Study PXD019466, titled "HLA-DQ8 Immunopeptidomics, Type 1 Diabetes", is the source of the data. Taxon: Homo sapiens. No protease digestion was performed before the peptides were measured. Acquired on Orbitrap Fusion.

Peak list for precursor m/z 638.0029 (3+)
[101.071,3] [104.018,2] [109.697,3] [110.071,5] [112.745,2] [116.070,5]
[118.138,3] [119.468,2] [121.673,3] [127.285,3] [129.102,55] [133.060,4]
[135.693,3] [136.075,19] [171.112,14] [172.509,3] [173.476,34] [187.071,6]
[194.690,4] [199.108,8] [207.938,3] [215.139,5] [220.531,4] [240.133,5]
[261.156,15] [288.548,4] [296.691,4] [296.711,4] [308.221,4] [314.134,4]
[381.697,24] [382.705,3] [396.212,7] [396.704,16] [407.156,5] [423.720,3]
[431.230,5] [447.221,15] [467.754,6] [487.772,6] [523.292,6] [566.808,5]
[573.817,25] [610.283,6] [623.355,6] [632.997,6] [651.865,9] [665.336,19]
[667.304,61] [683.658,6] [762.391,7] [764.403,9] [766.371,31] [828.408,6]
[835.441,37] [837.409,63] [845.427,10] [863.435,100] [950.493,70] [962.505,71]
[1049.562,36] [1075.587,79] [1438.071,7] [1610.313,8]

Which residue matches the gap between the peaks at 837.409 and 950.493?
They sit 113.084 apart, and that matches leucine or isoleucine (L/I) (residue mass 113.084).

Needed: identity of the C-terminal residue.
N (asparagine).

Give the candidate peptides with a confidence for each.
TPDKVNHAVLAVGYGEKN, 99%

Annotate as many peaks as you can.
110.071: imm H, 133.060: y1, 136.075: imm Y, 171.112: a2, 187.071: int. GE, 199.108: b2, 261.156: y2, 314.134: b3, 396.704: b7^2, 407.156: int. GYGE, 447.221: y4, 523.292: b5-H2O, 573.817: b11^2, 610.283: y5, 623.355: b12^2, 651.865: b13^2, 667.304: y6, 766.371: y7, 835.441: a8, 837.409: y8, 845.427: b8-H2O, 863.435: b8, 950.493: y9, 962.505: b9, 1049.562: y10, 1075.587: b10

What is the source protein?
Pro-cathepsin H (CTSH, P09668), residues 275 to 292.